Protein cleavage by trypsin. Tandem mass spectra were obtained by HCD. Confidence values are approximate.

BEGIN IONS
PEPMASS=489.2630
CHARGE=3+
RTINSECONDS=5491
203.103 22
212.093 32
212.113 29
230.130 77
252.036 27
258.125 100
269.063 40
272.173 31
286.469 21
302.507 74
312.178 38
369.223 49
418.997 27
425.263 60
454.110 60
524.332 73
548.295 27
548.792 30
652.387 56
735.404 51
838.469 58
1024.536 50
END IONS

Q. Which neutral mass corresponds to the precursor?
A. Result 1464.767 Da; calc: (m/z − 1.00728) × 3.

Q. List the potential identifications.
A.
  AWIAGEWQVLHR (99%)

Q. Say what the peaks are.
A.
- 230.130: a2
- 258.125: b2
- 312.178: y2
- 425.263: y3
- 524.332: y4
- 548.295: y9++
- 548.792: y9++ isotope
- 652.387: y5
- 838.469: y6
- 1024.536: y8

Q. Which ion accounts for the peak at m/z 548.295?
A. m/z 548.295 is due to y9++, that is, the last 9 residues (AGEWQVLHR), charge 2+.

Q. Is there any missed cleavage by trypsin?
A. No, none.

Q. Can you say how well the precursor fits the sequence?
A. Theoretical m/z 489.2615; mass error +3.1 ppm.

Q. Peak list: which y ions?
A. y2, y3, y4, y5, y6, y8 and y9.